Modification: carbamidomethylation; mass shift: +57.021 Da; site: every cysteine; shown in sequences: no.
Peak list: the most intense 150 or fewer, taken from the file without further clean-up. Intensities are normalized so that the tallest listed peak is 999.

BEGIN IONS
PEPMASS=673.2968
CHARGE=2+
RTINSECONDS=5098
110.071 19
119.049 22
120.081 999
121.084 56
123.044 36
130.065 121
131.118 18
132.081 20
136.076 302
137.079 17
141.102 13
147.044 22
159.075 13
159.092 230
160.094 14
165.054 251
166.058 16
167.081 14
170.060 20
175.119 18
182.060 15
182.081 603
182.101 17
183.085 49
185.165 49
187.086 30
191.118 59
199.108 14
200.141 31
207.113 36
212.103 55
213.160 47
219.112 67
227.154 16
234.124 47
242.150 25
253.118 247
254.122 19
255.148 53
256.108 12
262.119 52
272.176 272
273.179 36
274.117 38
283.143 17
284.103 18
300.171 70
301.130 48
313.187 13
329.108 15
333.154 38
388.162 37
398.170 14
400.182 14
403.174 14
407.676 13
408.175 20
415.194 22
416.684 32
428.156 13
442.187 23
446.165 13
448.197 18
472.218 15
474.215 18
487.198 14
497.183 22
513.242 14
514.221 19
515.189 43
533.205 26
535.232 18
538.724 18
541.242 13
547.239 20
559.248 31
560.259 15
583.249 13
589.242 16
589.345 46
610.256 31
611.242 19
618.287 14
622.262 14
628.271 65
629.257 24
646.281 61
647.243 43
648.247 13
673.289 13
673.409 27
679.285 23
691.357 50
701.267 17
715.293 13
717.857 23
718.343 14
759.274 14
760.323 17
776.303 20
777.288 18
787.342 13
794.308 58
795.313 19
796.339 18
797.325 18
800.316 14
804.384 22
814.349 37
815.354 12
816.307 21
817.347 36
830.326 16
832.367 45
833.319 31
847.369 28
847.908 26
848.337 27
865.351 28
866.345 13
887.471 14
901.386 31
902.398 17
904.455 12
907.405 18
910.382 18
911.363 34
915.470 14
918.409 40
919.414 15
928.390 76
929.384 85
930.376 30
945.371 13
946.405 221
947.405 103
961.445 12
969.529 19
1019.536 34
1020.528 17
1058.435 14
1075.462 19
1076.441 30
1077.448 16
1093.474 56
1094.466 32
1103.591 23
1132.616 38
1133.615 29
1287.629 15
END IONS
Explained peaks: [(182.081, "y1 +Y"), (253.118, "y2 +A"), (400.182, "y3 +F"), (787.342, "y6 +SWN"), (300.171, "b2 +WI"), (415.194, "b3 +D"), (472.218, "b4 +G"), (559.248, "b5 +S"), (646.281, "b6 +S"), (832.367, "b7 +W"), (946.405, "b8 +N"), (1093.474, "b9 +F"), (541.242, "b5-18"), (628.271, "b6-18"), (814.349, "b7-18"), (928.390, "b8-18"), (929.384, "b8-17"), (1075.462, "b9-18"), (1076.441, "b9-17"), (272.176, "a2"), (618.287, "a6"), (918.409, "a8"), (191.118, "int FA-28"), (219.112, "int FA"), (234.124, "int NF-28"), (256.108, "int SW-18"), (262.119, "int NF"), (274.117, "int SW"), (301.130, "int WN"), (333.154, "int NFA"), (388.162, "int SWN"), (448.197, "int WNF"), (535.232, "int SWNF"), (120.081, "immonium F"), (136.076, "immonium Y"), (159.092, "immonium W"), (121.084, "immonium F 13C"), (137.079, "immonium Y 13C"), (160.094, "immonium W 13C"), (183.085, "y1 13C"), (254.122, "y2 13C"), (273.179, "a2 13C"), (815.354, "b7-18 13C"), (919.414, "a8 13C"), (947.405, "b8 13C"), (1077.448, "b9-17 13C")]
Candidate: WIDGSSWNFAY - high
Calculated monoisotopic mass: 1344.5775 Da
Error: +1.1 ppm
Share of listed intensity explained: 62%
Bonds covered: 9 of 10
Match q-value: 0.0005
From protein: Bone marrow proteoglycan (Prg2, Q63189)
Position in protein: 179-189
Taxon: Rattus norvegicus
Cleavage: one end was not made by the enzyme

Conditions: This one is from Rattus norvegicus. Recorded for this sample: material: decellularized polycaprolactone fiber reinforced biotube. The proteins underwent trypsin digestion. Instrument: Orbitrap Fusion, HCD.